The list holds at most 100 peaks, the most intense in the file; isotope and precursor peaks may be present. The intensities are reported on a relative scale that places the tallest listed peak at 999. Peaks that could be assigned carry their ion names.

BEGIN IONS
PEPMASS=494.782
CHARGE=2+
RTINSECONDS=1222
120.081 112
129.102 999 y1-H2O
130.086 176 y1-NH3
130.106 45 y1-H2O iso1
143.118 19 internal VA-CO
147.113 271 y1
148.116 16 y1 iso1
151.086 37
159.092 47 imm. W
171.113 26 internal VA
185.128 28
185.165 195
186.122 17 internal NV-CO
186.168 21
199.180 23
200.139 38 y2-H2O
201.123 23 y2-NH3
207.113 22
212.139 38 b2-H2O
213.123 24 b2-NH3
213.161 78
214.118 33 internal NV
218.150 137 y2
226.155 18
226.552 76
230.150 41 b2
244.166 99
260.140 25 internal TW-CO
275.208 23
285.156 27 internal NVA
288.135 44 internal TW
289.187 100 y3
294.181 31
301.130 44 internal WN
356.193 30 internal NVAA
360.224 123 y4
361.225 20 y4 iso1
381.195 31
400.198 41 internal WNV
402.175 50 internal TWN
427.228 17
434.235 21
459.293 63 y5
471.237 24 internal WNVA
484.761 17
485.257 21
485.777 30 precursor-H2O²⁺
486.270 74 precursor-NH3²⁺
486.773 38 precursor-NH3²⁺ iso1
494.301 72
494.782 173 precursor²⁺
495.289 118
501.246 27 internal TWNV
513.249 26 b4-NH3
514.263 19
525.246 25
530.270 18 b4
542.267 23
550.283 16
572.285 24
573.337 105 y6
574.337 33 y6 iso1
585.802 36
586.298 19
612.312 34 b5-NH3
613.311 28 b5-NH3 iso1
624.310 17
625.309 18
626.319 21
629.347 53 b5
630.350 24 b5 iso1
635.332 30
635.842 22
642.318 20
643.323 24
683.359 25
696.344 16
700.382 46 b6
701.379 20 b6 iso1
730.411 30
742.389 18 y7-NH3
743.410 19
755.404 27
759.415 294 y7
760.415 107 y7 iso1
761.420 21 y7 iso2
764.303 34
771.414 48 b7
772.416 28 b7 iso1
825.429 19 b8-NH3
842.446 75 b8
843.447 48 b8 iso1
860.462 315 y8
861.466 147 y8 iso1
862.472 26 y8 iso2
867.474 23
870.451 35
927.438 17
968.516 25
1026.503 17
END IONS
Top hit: KTWNVAAAK - confident, 99%
PTMs: none; Formula: C45H73N13O12; Calculated monoisotopic mass: 987.5502 Da; From protein: Large ribosomal subunit protein uL18 (rplR, H9UD81); Position in protein: 69-77; Neutral mass: 987.549 Da

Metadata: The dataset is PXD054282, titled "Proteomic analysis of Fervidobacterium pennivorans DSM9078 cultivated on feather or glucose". Taxon: Fervidobacterium pennivorans DSM 9078. The sample: strain: DSM 9078; genome: CP003260. Cleaved with trypsin. Spectrometer: Orbitrap Exploris 480.